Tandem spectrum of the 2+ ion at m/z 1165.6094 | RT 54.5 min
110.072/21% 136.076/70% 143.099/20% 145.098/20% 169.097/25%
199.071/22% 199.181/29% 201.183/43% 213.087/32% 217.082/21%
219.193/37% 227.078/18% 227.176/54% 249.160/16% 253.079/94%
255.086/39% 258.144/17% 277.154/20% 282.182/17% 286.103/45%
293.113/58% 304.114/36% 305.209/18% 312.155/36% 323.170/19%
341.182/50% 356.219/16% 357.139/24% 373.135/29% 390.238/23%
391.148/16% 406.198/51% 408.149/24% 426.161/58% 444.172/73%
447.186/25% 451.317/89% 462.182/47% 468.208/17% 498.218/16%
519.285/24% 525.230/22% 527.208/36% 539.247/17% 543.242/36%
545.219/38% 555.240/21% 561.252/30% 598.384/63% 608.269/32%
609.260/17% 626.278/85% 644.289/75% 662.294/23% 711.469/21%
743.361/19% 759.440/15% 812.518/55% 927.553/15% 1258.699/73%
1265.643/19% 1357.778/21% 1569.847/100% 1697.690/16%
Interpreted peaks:
- 451.317: y1 +K[+304.2054]
- 598.384: y2 +F
- 711.469: y3 +L
- 812.518: y4 +T
- 927.553: y5 +D
- 1258.699: y8 +PSF
- 1357.778: y9 +V
- 1569.847: y11 +PD
- 304.114: b3 +SSE
- 391.148: b4 +S
- 462.182: b5 +A
- 561.252: b6 +V
- 662.294: b7 +T
- 286.103: b3-H2O
- 373.135: b4-H2O
- 444.172: b5-H2O
- 543.242: b6-H2O
- 644.289: b7-H2O
- 743.361: b8-H2O
- 258.144: internal SAV
- 312.155: internal VPD
- 447.186: internal PSFD
Assignment: SSESAVTVPDVPSFDTLFK[+304.2054] - 0.99
Modified residues: an iTRAQ 8-plex tag on K19
Formula: C98[13C]7H164N23[15N]O35
Mass error: +2.0 ppm
Matched intensity: 42%

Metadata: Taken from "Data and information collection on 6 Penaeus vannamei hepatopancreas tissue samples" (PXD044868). The sample was taken from Penaeus vannamei. Recorded for this sample: material: hepatopancreas; treatment: white spot syndrome virus infection; time: 12 h post infection. Proteins were cut into peptides with trypsin. The instrument in this experiment was Q Exactive HF.